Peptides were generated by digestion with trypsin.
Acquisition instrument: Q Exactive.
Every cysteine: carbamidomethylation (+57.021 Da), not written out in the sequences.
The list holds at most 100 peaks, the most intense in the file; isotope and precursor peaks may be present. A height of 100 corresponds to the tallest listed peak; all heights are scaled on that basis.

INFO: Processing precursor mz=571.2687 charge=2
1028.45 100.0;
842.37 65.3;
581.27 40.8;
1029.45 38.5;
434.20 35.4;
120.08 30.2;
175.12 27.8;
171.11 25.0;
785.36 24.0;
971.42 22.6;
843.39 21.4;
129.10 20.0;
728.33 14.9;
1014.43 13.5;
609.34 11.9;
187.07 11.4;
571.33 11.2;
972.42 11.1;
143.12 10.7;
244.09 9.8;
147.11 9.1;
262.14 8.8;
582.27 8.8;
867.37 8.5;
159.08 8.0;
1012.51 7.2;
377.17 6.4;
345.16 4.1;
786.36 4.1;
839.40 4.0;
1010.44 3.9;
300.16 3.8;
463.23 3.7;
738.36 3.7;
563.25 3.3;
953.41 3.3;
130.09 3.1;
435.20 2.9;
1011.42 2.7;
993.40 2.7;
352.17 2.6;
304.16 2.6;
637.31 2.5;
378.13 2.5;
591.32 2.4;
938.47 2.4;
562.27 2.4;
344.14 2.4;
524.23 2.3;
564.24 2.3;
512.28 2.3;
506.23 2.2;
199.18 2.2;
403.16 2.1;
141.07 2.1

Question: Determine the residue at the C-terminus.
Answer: It is arginine (R).

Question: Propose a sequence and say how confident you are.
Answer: {"IGEGGFFGSDR": "99%"}

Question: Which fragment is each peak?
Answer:
mz,ion
175.12,y1
434.20,y4
581.27,y5
728.33,y6
785.36,y7
842.37,y8
971.42,y9
1028.45,y10
171.11,b2
300.16,b3
563.25,y5-H2O
564.24,y5-NH3
953.41,y9-H2O
1010.44,y10-H2O
1011.42,y10-NH3
143.12,a2
562.27,precursor-H2O(2+)
159.08,internal GE-CO
187.07,internal GE
244.09,internal GEG
352.17,internal GFF
120.08,F immonium
435.20,y4 isotope
582.27,y5 isotope
786.36,y7 isotope
972.42,y9 isotope
1029.45,y10 isotope

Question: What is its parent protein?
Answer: Protein-methionine-sulfoxide reductase catalytic subunit MsrP (msrP, Q579K3), residues 283 to 293.

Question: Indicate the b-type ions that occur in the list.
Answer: b2 and b3.

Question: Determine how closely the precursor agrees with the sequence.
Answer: The m/z calculates to 571.2673, so the error is +2.5 ppm.

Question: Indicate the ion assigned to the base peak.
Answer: At m/z 1028.45: y10, corresponding to the last 10 residues (GEGGFFGSDR), charge 1+.